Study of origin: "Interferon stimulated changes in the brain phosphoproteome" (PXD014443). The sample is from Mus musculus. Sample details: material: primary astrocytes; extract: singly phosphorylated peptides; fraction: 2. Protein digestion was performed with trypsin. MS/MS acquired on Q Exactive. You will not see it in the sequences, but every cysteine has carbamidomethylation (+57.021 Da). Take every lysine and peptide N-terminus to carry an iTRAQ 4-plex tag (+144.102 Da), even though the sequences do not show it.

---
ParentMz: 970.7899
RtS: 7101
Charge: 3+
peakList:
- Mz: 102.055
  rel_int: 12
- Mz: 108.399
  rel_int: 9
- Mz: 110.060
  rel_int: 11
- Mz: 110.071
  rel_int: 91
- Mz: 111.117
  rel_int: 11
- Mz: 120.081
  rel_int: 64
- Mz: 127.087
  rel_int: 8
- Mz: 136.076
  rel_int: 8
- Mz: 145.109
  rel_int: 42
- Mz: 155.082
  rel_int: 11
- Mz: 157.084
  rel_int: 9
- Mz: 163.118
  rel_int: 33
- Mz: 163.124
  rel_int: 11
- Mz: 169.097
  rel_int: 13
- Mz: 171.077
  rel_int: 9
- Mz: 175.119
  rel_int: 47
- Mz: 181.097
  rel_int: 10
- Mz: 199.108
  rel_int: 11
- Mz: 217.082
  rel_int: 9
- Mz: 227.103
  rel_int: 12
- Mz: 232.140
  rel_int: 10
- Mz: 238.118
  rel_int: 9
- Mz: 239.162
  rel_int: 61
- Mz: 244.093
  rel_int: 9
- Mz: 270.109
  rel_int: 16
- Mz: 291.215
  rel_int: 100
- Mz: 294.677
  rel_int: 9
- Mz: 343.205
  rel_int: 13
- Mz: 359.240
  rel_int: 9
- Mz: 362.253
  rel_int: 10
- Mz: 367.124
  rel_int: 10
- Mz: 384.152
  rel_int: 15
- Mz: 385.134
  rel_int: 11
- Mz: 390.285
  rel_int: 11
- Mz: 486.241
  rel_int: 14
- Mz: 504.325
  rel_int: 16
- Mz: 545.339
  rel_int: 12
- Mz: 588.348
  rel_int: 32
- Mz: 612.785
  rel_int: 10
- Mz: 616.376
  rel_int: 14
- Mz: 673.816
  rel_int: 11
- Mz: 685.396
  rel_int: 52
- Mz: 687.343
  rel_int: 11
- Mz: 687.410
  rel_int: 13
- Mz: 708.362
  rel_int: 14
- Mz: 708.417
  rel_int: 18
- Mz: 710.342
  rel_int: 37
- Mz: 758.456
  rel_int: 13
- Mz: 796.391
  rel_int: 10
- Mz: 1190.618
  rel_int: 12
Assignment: TLSVAAAFNEDEDSEPEEM[+15.9949]PPEAK, probability 90%
Modifications: oxidation on M19; Bond coverage: 9 of 23; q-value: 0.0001; Order taken from the database: T1-L2, S3-V4, F8-M19, P21-E22
Fragment assignments: y1 291.215; imm(F) 120.081; y5 685.396; intact tag 145.109; y4 588.348; b5 616.376; b6 687.410; y5^2+ 343.205; b7 758.456; b4 545.339; imm(E) 102.055; y2 362.253; y4^2+ 294.677; b2 359.240